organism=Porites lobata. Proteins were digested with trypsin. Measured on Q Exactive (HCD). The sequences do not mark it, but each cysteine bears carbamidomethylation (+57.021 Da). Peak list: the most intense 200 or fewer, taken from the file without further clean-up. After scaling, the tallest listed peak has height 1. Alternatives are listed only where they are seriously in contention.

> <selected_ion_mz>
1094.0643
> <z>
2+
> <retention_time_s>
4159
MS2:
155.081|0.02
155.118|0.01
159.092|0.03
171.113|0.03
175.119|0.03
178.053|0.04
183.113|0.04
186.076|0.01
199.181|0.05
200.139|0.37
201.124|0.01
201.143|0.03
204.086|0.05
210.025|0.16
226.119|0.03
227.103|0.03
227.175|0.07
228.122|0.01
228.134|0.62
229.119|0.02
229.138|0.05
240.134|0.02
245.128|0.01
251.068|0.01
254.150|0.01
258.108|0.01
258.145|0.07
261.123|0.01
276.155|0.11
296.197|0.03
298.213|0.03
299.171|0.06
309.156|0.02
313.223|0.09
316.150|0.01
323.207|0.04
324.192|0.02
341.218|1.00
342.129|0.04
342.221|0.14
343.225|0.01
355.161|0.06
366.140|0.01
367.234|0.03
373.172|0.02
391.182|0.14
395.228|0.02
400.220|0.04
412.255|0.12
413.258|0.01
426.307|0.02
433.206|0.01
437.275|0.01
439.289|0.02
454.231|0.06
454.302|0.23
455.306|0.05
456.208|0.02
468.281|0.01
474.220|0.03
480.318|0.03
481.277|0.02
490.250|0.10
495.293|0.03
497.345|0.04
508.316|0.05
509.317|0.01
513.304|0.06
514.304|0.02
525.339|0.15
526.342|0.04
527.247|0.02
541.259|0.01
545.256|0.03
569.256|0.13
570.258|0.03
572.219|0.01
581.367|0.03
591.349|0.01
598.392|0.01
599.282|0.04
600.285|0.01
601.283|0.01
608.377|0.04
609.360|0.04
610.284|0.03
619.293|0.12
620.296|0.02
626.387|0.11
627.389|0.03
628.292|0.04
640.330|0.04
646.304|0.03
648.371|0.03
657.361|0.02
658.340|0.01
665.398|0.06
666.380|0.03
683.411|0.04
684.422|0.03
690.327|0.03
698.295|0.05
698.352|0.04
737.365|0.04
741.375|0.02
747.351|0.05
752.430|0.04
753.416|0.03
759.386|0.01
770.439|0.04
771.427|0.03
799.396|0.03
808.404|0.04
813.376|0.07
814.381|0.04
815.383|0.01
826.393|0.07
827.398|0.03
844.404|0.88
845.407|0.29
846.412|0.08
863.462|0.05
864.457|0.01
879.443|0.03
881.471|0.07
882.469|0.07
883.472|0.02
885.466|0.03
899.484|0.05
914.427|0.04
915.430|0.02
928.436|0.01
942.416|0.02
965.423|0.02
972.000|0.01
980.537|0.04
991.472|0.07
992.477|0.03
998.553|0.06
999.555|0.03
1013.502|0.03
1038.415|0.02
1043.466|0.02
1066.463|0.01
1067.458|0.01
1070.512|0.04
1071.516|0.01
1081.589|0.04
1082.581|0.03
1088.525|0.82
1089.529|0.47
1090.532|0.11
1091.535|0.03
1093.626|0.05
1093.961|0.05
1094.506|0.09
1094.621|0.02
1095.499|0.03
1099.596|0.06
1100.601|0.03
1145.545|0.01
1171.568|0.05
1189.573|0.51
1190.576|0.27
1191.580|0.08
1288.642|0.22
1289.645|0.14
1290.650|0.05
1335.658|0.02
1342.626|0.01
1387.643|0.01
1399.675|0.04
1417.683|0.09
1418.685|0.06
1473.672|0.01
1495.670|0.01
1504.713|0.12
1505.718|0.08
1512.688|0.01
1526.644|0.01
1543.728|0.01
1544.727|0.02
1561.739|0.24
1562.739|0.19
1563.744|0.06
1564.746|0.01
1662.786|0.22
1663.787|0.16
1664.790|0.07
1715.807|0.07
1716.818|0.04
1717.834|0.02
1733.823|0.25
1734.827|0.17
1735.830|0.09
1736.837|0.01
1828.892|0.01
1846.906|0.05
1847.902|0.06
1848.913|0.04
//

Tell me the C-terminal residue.
K = lysine.

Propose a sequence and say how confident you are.
NILIATGSEVTPFPGAEVDEK 99%

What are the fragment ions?
341.218 [b(3)], 844.404 [y(8)], 1088.525 [y(10)], 228.134 [b(2)], 1189.573 [y(11)], 1089.529 [y(10) M+1], 200.139 [a(2)], 845.407 [y(8) M+1], 1190.576 [y(11) M+1], 1733.823 [y(17)], 1561.739 [y(15)], 454.302 [b(4)], 1288.642 [y(12)], 1662.786 [y(16)], 1562.739 [y(15) M+1], 1734.827 [y(17) M+1], 1663.787 [y(16) M+1], 525.339 [b(5)], 391.182 [y(3)], 342.221 [b(3) M+1], 1289.645 [y(12) M+1], 569.256 [int PGAEVD], 1504.713 [y(14)], 619.293 [y(5)], 1090.532 [y(10) M+2], 626.387 [b(6)], 276.155 [y(2)], 490.250 [y(4)], 1735.830 [y(17) M+2], 1417.683 [y(13)], 313.223 [a(3)], 1505.718 [y(14) M+1], 846.412 [y(8) M+2], 1191.580 [y(11) M+2], 826.393 [y(8)-H2O], 991.472 [y(9)], 258.145 [y(2)-H2O], 881.471 [b(9)-H2O], 227.175 [int IL], 1664.790 [y(16) M+2], 882.469 [b(9)-H2O M+1], 1715.807 [y(17)-H2O], 355.161 [int PGAE], 1418.685 [y(13) M+1], 1099.596 [b(11)], 998.553 [b(10)], 665.398 [b(7)-H2O], 1563.744 [y(15) M+2], 454.231 [int PGAEV], 1847.902 [y(18) M+1], 899.484 [b(9)], 455.306 [b(4) M+1], 508.316 [b(5)-NH3], 1171.568 [y(11)-H2O], 199.181 [int IL-CO], 229.138 [b(2) M+1], 1846.906 [y(18)], 1290.650 [y(12) M+2], 747.351 [y(7)], 683.411 [b(7)], 609.360 [b(6)-NH3], 980.537 [b(10)-H2O], 1716.818 [y(17)-H2O M+1], 526.342 [b(5) M+1], 752.430 [b(8)-H2O], 1070.512 [y(10)-H2O], 770.439 [b(8)], 608.377 [b(6)-H2O], 1399.675 [y(13)-H2O], 1081.589 [b(11)-H2O], 1848.913 [y(18) M+2], 599.282 [int PFPGAE], 323.207 [b(3)-H2O], 183.113 [int VT-H2O], 497.345 [a(5)], 1100.601 [b(11) M+1], 992.477 [y(9) M+1], 827.398 [y(8)-H2O M+1], 201.143 [a(2) M+1], 753.416 [b(8)-NH3], 226.119 [int PGA], 627.389 [b(6) M+1], 298.213 [int LIA], 999.555 [b(10) M+1], 666.380 [b(7)-NH3], 690.327 [y(6)], 570.258 [int PGAEVD M+1], 1091.535 [y(10) M+3], 620.296 [y(5) M+1], 373.172 [y(3)-H2O], 1717.834 [y(17)-H2O M+2], 324.192 [b(3)-NH3], 426.307 [a(4)], 155.081 [int PG], 883.472 [b(9)-H2O M+2], 229.119 [int EV], 601.283 [y(5)-H2O], 343.225 [b(3) M+2], 598.392 [a(6)], 509.317 [b(5)-NH3 M+1], 1071.516 [y(10)-H2O M+1], 1543.728 [y(15)-H2O], 1828.892 [y(18)-H2O], 1564.746 [y(15) M+3], 1736.837 [y(17) M+3], 316.150 [int SEV], 437.275 [b(4)-NH3], 600.285 [int PFPGAE M+1], 245.128 [int PF], 201.124 [int VT], 258.108 [int GAE]

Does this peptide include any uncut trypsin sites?
No, none.